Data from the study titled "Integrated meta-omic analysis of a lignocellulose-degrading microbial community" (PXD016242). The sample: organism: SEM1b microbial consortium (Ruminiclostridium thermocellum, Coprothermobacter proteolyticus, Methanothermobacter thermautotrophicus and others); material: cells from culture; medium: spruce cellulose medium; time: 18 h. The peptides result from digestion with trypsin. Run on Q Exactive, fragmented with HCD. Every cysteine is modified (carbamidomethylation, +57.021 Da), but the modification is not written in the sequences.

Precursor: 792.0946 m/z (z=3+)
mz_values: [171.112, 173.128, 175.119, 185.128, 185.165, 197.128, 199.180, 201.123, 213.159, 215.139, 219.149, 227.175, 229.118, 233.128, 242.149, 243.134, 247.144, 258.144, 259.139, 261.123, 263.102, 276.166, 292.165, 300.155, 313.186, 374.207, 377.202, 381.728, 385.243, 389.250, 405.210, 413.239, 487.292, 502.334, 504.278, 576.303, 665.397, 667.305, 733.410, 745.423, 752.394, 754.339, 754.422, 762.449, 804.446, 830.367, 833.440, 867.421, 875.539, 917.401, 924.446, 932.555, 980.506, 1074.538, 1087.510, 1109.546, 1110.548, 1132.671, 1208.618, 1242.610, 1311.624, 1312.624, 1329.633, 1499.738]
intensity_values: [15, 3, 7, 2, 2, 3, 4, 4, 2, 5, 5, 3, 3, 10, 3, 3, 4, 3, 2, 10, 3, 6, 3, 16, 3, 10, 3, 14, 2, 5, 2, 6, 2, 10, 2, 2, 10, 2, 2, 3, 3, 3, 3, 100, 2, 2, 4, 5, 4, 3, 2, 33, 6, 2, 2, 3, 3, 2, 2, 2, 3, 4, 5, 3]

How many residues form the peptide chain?
Its length is 20 residues.

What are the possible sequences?
AVEIYKEFFN(+0.98)SLGIPYLITR [very likely, 95%]

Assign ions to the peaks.
762.449 y6
932.555 y8
300.155 b3
171.112 b2
381.728 y6++
233.128 internal PY-CO
502.334 y4
261.123 internal PY
374.207 internal IPY
665.397 y5
175.119 y1
413.239 b4
276.166 y2
980.506 b8
1329.633 b11
215.139 internal IT
389.250 y3
833.440 b7
199.180 internal LI-CO
875.539 y7
201.123 internal SL
1312.624 b11-H2O isotope
1311.624 b11-H2O
1110.548 b9-NH3
745.423 y6-NH3
258.144 internal KE
1499.738 b13
227.175 internal LI
243.134 internal EI
292.165 internal YK
229.118 internal VE
197.128 internal IT-H2O
173.128 internal SL-CO
263.102 internal FN(+0.98)
259.139 y2-NH3
1132.671 y10
405.210 internal KEF
487.292 internal IPYL
576.303 b5
385.243 a4
1242.610 b10

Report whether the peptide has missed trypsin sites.
After K6; 1 in total.

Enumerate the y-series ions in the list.
y1, y2, y3, y4, y5, y6, y7, y8 and y10.